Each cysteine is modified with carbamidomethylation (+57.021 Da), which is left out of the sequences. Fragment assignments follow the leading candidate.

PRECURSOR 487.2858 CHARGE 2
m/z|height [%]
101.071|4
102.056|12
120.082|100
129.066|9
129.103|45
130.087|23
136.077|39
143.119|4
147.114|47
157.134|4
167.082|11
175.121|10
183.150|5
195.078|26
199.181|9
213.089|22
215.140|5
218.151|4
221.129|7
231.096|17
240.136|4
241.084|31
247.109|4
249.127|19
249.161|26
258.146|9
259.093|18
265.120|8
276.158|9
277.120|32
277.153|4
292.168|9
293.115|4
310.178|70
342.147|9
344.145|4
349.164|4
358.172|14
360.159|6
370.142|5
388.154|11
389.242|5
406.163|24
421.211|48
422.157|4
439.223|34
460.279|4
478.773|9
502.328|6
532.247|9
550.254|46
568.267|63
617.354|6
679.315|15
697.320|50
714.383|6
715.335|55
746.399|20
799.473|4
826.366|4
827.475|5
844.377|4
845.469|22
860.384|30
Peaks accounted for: y1 +K 147.114 | y2 +E 276.158 | y3 +L 389.242 | y4 +I 502.328 | y5 +D 617.354 | y6 +Q(deam) 746.399 | y7 +V 845.469 | y1-H2O 129.103 | y1-NH3 130.087 | y2-H2O 258.146 | prec-NH3++ 478.773 | immonium E 102.056
Possible sequences:
1) KVQ(deam)DILEK | good
PTMs: deamidation on Q3; Formula: C43H76N10O15; Cleavages seen: 7 of 7; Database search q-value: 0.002; Measured neutral mass: 972.557 Da; Order not shown by the fragments: none

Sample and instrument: Enzyme used for proteolysis: trypsin. The spectra come from Orbitrap Fusion Lumos, and fragmentation was by HCD.